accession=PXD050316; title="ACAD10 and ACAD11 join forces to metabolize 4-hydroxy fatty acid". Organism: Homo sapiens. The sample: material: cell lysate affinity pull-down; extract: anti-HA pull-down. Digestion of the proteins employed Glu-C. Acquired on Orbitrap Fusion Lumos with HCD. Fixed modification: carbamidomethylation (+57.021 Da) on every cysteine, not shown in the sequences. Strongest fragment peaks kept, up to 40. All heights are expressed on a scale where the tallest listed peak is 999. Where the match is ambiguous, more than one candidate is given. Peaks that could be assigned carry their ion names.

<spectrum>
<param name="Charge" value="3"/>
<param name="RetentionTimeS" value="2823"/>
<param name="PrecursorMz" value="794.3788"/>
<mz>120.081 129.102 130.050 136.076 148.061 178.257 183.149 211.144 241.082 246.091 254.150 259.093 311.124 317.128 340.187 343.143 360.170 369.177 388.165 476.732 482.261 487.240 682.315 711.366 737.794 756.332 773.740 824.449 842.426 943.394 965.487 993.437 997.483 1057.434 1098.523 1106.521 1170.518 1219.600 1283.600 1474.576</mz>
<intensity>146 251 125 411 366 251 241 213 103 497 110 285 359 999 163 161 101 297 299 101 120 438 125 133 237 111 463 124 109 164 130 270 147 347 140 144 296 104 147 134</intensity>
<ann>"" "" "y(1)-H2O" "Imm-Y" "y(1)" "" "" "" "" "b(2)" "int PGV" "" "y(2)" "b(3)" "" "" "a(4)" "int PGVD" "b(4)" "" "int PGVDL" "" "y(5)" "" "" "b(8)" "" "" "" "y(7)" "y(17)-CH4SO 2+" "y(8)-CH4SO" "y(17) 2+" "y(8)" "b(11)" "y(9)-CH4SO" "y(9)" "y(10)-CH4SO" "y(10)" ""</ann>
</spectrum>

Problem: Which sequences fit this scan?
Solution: MNAAPGVDLTQLLNNM(+15.99)RSQYE
Posterior probability: 99%

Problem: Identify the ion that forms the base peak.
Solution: m/z 317.128 corresponds to b(3), i.e. the first 3 residues (MNA), charge 1+.

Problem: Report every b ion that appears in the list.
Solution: b2, b3, b4, b8 and b11.

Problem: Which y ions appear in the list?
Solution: y1, y2, y5, y7, y8, y9, y10 and y17.

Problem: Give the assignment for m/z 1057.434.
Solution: m/z 1057.434 = y(8); the last 8 residues (NNMRSQYE), charge 1+.